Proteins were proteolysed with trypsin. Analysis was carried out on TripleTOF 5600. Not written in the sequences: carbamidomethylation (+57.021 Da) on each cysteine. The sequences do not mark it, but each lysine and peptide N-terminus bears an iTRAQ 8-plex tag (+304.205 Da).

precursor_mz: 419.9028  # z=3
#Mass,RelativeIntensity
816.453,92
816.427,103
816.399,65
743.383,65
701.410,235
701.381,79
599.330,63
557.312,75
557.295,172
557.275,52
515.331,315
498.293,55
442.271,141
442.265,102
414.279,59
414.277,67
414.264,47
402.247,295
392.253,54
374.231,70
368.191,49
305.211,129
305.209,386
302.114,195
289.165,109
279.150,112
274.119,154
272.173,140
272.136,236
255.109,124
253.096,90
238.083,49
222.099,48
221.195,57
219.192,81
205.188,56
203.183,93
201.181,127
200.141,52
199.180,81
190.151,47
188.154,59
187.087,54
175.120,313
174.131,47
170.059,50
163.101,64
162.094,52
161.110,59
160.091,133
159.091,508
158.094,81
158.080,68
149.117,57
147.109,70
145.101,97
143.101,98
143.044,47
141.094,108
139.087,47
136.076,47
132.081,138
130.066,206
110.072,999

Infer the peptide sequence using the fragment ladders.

The precursor is at m/z 419.9028, its charge is 3+, and its neutral mass is 1256.687 Da.

Beginning at water plus a proton (19.018), read the y ions from the C-terminus:
y1 175.120: +156.102 = R
y2 289.165: +114.045 = N
y3 402.247: +113.082 = L/I
y4 515.331: +113.084 = L/I
y5 701.410: +186.079 = W
y6 816.427: +115.017 = D
Delta (MH+ - last y): 441.27 = H with the terminal +304.21

b fragments, read from the N-terminus, starting with one proton (1.007):
b1 442.271: +441.264 = H with the terminal +304.21
b2 557.295: +115.024 = D
b3 743.383: +186.088 = W

Matched peptide: HDWIINR. Calculated mass: 1256.693 Da. These steps cannot tell L from I.

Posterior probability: 99%
Explained peaks: imm. H = 110.072, y1-NH3 = 158.094, imm. W = 159.091, y1 = 175.120, y2-NH3 = 272.136, DW-CO internal = 274.119, b2++ = 279.150, y2 = 289.165, DW internal = 302.114, cleaved tag = 305.211, y3 = 402.247, a1 = 414.277, b1 = 442.271, y4 = 515.331, b2 = 557.295, y5 = 701.410, b3 = 743.383, y6 = 816.427